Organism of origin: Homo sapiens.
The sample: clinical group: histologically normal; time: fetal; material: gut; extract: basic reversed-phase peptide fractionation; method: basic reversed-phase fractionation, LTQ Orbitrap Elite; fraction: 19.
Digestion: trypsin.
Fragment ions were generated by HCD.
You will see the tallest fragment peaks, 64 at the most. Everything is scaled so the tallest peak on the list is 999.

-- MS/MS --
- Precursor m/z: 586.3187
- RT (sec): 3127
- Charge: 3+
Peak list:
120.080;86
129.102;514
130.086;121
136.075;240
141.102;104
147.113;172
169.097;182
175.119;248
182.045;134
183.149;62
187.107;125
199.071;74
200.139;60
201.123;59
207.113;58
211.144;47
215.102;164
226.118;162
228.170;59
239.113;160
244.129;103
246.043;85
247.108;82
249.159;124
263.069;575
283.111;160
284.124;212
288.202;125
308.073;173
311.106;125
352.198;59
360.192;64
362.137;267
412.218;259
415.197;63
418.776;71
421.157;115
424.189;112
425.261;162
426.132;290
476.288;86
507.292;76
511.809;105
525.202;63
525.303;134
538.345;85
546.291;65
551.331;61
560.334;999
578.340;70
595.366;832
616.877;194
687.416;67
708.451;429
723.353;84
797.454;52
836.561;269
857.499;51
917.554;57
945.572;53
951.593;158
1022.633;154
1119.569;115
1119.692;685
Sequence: VDM(ox)YLPADKIGLHLR - 99%
Precursor error: +0.1 ppm; Intensity explained: 61%; Backbone bonds with an ion: 13 of 14; Organism: Homo sapiens; Measured neutral mass: 1755.934 Da
Annotated peaks:
y10(2+)	560.334
y5	595.366
internal DM(ox)	263.069
y6	708.451
internal DM(ox)Y	426.132
b3	362.137
internal PADK	412.218
y1	175.119
imm Y	136.075
internal PAD	284.124
y11(2+)	616.877
internal PA	169.097
b2	215.102
y3	425.261
internal M(ox)Y-28	283.111
internal PADKI	525.303
y2	288.202
internal M(ox)Y	311.106
a2	187.107
internal M(ox)YL	424.189
y9(2+)	511.809
internal PA-28	141.102
internal DK	244.129
y8(2+)	476.288
y4	538.345
y7(2+)	418.776
y5-17	578.340
b4	525.202
internal LP-28	183.149
y10-18(2+)	551.331
internal LP	211.144